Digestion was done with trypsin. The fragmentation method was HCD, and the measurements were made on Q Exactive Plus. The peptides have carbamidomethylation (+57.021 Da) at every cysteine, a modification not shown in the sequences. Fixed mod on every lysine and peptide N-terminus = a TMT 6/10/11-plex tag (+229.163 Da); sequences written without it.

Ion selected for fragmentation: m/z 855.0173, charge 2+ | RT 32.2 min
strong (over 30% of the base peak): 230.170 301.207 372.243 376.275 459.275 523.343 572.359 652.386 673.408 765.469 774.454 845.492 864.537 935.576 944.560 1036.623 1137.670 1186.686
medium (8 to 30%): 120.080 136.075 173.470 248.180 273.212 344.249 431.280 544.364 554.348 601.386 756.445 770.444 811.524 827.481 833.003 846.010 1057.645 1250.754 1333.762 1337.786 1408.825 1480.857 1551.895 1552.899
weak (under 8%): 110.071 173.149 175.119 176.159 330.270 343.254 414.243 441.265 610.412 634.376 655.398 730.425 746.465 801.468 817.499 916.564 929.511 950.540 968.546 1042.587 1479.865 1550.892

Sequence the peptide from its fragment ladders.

The precursor appears at m/z 855.0173 with charge 2+; its neutral mass is 1708.020 Da.

The y ladder begins at 19.018 (water plus a proton) and is read from the C-terminus:
y1 376.275: +357.257 = K(+229.16)
y2 523.343: +147.068 = F
y3 652.386: +129.043 = E
y4 765.469: +113.083 = L/I
y5 864.537: +99.068 = V
y6 935.576: +71.039 = A
y7 1036.623: +101.047 = T
y8 1137.670: +101.047 = T
y9 1250.754: +113.084 = L/I
y10 1337.786: +87.032 = S
y11 1408.825: +71.039 = A
Final y -> MH+: 300.20 = A with the terminal +229.16

b series | from N-terminus | start H+ (1.007):
b1 301.207: +300.200 = A with the terminal +229.16
b2 372.243: +71.036 = A
b3 459.275: +87.032 = S
b4 572.359: +113.084 = L/I
b5 673.408: +101.049 = T
b6 774.454: +101.046 = T
b7 845.492: +71.038 = A
b8 944.560: +99.068 = V
b9 1057.645: +113.085 = L/I
b10 1186.686: +129.041 = E
b11 1333.762: +147.076 = F
From the final b ion to the full peptide (MH+, water subtracted): 357.25 = K(+229.16)

matched_peptide = AASITTAVLEFK; calculated_mass = 1708.018 Da. Note that the steps do not separate L from I.

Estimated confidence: 99%
Peak identities: 120.080 [imm. F], 230.170 [tag ion], 273.212 [a1], 301.207 [b1], 344.249 [a2], 372.243 [b2], 376.275 [y1], 431.280 [a3], 441.265 [b3-H2O], 459.275 [b3], 523.343 [y2], 544.364 [a4], 554.348 [b4-H2O], 572.359 [b4], 634.376 [y3-H2O], 652.386 [y3], 655.398 [b5-H2O], 673.408 [b5], 756.445 [b6-H2O], 765.469 [y4], 774.454 [b6], 817.499 [a7], 827.481 [b7-H2O], 845.492 [b7], 846.010 [precursor-H2O²⁺], 864.537 [y5], 916.564 [a8], 935.576 [y6], 944.560 [b8], 1036.623 [y7], 1057.645 [b9], 1137.670 [y8], 1186.686 [b10], 1250.754 [y9], 1333.762 [b11], 1337.786 [y10], 1408.825 [y11]